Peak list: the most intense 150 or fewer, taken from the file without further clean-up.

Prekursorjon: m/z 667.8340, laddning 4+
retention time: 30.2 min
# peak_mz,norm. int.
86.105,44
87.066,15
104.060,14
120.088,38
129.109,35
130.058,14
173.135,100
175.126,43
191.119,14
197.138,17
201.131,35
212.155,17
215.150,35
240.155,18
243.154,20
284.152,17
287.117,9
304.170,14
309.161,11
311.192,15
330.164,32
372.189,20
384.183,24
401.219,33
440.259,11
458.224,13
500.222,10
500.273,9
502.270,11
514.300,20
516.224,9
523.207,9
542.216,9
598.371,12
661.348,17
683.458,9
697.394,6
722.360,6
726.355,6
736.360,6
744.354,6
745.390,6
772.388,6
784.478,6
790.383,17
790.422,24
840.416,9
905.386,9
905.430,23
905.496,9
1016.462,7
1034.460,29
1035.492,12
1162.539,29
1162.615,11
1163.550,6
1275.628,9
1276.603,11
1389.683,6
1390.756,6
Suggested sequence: SLELFAETMGSLNLKEDEFLPER
Estimated probability: 0.90
Also possible: none found
PTMs: none
Share of listed intensity explained: 24%
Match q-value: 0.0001
From protein: Zinc protease PqqE (pqqE, O25656)
Location: 130-152
Stretches of unproven order: S1-E3, L4-A6, T8-L12, L14-K15, E18-F19, P21-R23
Annotated peaks:
- 401.219: y3
- 514.300: y4
- 790.422: y6
- 905.430: y7
- 1034.460: y8
- 1275.628: y10
- 1389.683: y11
- 330.164: b3
- 661.348: b6
- 790.383: b7
- 384.183: y3-NH3
- 1016.462: y8-H2O
- 772.388: b7-H2O

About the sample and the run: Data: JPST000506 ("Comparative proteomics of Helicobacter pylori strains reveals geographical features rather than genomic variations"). Recorded for this sample: organism: Helicobacter pylori. Peptides were generated by digestion with trypsin.